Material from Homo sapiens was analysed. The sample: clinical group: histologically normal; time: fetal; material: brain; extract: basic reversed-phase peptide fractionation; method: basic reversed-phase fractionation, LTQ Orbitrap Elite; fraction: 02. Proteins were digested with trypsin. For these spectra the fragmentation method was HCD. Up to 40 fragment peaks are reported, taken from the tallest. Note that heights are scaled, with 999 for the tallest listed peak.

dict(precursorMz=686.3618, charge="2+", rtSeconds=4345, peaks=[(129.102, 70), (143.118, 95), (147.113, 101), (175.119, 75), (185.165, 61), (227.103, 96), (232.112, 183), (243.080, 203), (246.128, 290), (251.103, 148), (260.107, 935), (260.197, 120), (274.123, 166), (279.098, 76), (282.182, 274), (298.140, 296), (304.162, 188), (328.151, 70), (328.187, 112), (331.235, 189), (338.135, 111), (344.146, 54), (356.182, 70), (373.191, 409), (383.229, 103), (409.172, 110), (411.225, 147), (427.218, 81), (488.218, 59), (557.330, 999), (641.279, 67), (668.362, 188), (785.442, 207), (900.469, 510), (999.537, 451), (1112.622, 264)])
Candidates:
- VC[+57.0215]LVDVEPEALK	0.99
Mods: carbamidomethylation on C2 | Mass error: -1.8 ppm | Intensity explained: 77% | From protein: MAGUK p55 subfamily member 3 (MPP3, Q13368) | Location: 478-489 | Species: Homo sapiens | Observed mass: 1370.709 Da
Peak identities:
y1: 147.11
y2: 260.20
y3: 331.24
y5: 557.33
y7: 785.44
y8: 900.47
y9: 999.54
y10: 1112.62
b2: 260.11
b3: 373.19
y1-H2O: 129.10
y6-H2O: 668.36
a2: 232.11
int(EP): 227.10
int(C[+57.0215]L-CO): 246.13
int(C[+57.0215]L): 274.12
int(PEA): 298.14
int(LVD): 328.19
int(DVE): 344.15
int(PEAL): 411.23
int(C[+57.0215]LVD): 488.22